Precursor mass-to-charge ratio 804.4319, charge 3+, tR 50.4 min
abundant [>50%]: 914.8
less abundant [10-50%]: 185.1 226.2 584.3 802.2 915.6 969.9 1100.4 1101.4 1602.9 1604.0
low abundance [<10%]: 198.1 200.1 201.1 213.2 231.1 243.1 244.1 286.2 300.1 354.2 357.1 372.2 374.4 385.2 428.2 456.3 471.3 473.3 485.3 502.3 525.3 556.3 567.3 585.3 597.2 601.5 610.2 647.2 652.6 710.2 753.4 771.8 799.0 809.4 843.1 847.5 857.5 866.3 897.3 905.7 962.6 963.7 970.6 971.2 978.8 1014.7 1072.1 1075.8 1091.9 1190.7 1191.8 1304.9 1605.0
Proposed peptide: VLGDAQPQPSDIDIDFVVKNLK 0.99
Chemical formula: C108H175N27O35
Calculated mass: 2410.2744 Da
Matched intensity: 62%
Bonds covered: 14 of 21
Protein match: Xylose isomerase domain protein TIM barrel (Ccel_0500, B8I6J0)
Species: Ruminiclostridium cellulolyticum
Precursor neutral mass: 2410.274 Da
Annotated peaks:
- a2, 185.1
- b2, 213.2
- y3, 374.4
- b4, 385.2
- a5, 428.2
- b5, 456.3
- y4-NH3, 485.3
- y4, 502.3
- a6, 556.3
- b6-NH3, 567.3
- b6, 584.3
- b6 M+1, 585.3
- y5, 601.5
- y11++, 652.6
- y13++, 753.4
- y14++, 802.2
- b8, 809.4
- y7, 847.5
- y16++, 914.8
- y8, 962.6
- y8 M+1, 963.7
- y17-H2O++ or y17-NH3++, 969.9
- y9, 1075.8
- y20++, 1100.4
- y10, 1190.7
- y10 M+1, 1191.8
- y14, 1602.9
- y14 M+1, 1604.0

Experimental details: Conditions of this sample: organism: Ruminiclostridium cellulolyticum + Desulfovibrio vulgaris + Methanospirillum hungatei + Methanosaeta concilii; strain: H10 + Hildenborough + JF-1 + GP6; material: cells (quad-culture cell pellet); medium: modified VM medium with 10 g/L cellulose. The digest was prepared with trypsin. The measurements used LTQ Orbitrap Elite as the mass spectrometer and HCD for fragmentation. Fragment masses are of low resolution, good to about 0.5 m/z.